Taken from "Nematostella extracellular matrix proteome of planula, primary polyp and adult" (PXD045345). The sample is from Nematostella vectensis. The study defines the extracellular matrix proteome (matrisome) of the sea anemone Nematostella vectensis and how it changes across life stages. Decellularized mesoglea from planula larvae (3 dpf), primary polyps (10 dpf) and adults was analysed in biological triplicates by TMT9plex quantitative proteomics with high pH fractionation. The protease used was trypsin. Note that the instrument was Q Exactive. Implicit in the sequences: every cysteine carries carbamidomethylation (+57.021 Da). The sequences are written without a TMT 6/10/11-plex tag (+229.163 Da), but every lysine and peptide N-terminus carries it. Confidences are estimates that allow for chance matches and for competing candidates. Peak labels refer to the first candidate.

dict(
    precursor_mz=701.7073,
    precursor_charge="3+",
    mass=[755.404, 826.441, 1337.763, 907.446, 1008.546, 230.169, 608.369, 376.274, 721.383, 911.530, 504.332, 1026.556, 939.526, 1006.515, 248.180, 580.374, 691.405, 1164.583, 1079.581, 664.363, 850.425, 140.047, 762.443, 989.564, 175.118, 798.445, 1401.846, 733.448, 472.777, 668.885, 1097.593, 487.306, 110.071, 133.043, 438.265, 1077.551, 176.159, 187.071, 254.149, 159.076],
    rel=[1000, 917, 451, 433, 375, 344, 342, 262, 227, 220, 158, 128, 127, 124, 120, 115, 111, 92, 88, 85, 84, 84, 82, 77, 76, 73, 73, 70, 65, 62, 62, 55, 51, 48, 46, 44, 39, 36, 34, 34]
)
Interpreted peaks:
y1+ +K 376.274
y2+ +Q 504.332
y3+ +C 664.363
y4+ +G 721.383
y5+ +E 850.425
y6+ +G 907.446
y7+ +V 1006.515
y8+ +A 1077.551
y9+ +S 1164.583
b2+ +HA 438.265
b4+ +GL 608.369
b5+ +M(+15.99) 755.404
b6+ +A 826.441
b7+ +I 939.526
b8+ +S 1026.556
b9+ +A 1097.593
y2-NH3+ 487.306
b5-CH4SO+ 691.405
b6-CH4SO+ 762.443
b8-H2O+ 1008.546
b9-H2O+ 1079.581
a4+ 580.374
a6+ 798.445
a7+ 911.530
int(SA) 159.076
int(GE) 187.071
imm. H 110.071
imm. C(cam) 133.043
tag ion 230.169
Rank 1: HAGLM(+15.99)AISAVGEGCQK
Match probability: 99%
Other candidates: n/a
Calculated monoisotopic mass: 2102.1018 Da | Precursor error: -0.8 ppm | Intensity explained: 83% | Bonds covered: 13 of 15 | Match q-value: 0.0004 | Taxon: Nematostella vectensis